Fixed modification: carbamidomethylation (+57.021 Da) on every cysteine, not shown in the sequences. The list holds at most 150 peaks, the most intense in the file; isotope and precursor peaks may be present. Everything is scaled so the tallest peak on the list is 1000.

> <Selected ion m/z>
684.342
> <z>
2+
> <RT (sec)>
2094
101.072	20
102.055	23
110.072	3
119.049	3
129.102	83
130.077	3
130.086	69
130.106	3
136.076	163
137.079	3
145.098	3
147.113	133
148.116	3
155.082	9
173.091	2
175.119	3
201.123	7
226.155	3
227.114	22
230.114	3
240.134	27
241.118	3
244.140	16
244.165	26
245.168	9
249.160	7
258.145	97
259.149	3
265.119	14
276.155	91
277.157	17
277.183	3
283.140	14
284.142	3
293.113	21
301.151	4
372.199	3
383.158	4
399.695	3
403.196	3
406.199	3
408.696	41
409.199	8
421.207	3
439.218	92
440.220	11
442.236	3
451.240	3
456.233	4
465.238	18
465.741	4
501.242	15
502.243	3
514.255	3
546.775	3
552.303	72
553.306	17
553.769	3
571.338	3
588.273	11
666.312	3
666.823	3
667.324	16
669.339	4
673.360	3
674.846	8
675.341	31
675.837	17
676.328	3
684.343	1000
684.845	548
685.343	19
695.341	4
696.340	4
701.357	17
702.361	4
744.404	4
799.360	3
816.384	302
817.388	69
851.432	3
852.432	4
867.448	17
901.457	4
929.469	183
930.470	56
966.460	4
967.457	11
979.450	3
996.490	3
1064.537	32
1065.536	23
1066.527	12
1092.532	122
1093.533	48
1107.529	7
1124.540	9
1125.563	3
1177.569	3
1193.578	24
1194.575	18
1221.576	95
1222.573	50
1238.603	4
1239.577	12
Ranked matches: {"SRQESLDIYEK": "99%"}
Modified residues: none; Intensity explained: 94%; Backbone bonds with an ion: 9 of 10; Neutral mass: 1366.669 Da
Peak annotations: imm(Q) (101.072), imm(E) (102.055), y1-H2O (129.102), y1-NH3 (130.086), y1-H2O isotope (130.106), imm(Y) (136.076), imm(Y) isotope (137.079), y1 (147.113), y1 isotope (148.116), internal-SL (201.123), b2-NH3 (227.114), b2 (244.140), internal-IY-CO (249.160), y2-H2O (258.145), y2-H2O isotope (259.149), internal-YE-CO (265.119), y2 (276.155), internal-IY (277.157), internal-YE (293.113), b3 (372.199), internal-IYE (406.199), b7++ (408.696), b7++ isotope (409.199), y3-H2O (421.207), y3 (439.218), y3 isotope (440.220), b8-H2O++ (456.233), b8++ (465.238), b8++ isotope (465.741), b4 (501.242), b4 isotope (502.243), y4 (552.303), y4 isotope (553.306), y9-H2O++ (553.769), b5 (588.273), y5 (667.324), a6 (673.360), parent-H2O++ (675.341), parent-H2O++ isotope (675.837), parent++ (684.343), parent++ isotope (684.845), parent++ 2nd isotope (685.343), b6 (701.357), b6 isotope (702.361), b7-NH3 (799.360), b7 (816.384), b7 isotope (817.388), y7 (867.448), b8 (929.469), b8 isotope (930.470), y8 (996.490), a9 (1064.537), a9 isotope (1065.536), b9 (1092.532), b9 isotope (1093.533), y9-NH3 (1107.529), y9 (1124.540), a10 (1193.578), a10 isotope (1194.575), b10 (1221.576), b10 isotope (1222.573)

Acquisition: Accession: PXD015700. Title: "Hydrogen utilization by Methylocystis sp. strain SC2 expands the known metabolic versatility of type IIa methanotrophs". Sample from Methylocystis hydrogenophila. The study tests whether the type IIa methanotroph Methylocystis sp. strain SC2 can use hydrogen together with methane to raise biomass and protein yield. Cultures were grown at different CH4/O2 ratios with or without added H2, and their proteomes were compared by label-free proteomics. Conditions of this sample: strain: SC2; material: cells. Digestion of the proteins employed trypsin. Spectra were acquired on Q Exactive.